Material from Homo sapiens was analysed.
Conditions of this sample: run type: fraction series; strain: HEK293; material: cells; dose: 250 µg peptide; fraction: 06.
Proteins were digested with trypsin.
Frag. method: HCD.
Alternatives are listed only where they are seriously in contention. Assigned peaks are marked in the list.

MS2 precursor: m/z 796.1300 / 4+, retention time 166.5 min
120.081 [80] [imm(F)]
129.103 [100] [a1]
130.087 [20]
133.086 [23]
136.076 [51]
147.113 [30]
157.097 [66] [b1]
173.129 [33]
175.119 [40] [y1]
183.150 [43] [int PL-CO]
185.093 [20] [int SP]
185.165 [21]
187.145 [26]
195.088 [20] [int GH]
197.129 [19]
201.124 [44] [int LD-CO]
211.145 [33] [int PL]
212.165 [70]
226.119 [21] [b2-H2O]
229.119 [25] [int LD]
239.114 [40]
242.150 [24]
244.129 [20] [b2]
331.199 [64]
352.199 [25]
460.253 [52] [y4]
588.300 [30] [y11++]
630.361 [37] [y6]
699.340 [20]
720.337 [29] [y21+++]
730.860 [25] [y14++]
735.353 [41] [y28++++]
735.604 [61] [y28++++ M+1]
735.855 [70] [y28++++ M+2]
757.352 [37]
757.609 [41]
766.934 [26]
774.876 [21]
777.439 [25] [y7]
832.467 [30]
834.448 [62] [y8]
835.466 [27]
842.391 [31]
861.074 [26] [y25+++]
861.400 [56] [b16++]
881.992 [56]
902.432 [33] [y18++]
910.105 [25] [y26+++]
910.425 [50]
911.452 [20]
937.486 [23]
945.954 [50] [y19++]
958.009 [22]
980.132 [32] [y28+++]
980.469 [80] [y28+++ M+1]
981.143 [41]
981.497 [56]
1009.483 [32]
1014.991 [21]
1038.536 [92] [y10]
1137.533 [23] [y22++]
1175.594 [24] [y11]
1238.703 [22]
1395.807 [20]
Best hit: [Carbamyl]-ISPLFGHLDMHSGAQSGPMHGFGFGLPTSR
Assignment confidence: near certain
Molecular formula: C141H209N41O40S2; Explained intensity: 57%; Protein match: Branched-chain alpha-ketoacid dehydrogenase kinase (BCKDK, O14874); Location: 345-374; Organism: Homo sapiens; Precursor neutral mass: 3180.491 Da; Order taken from the database: P3-L4, G6-L8, M10-H11, G13-S16, G17-M19, G21-F22, G25-L26, P27-S29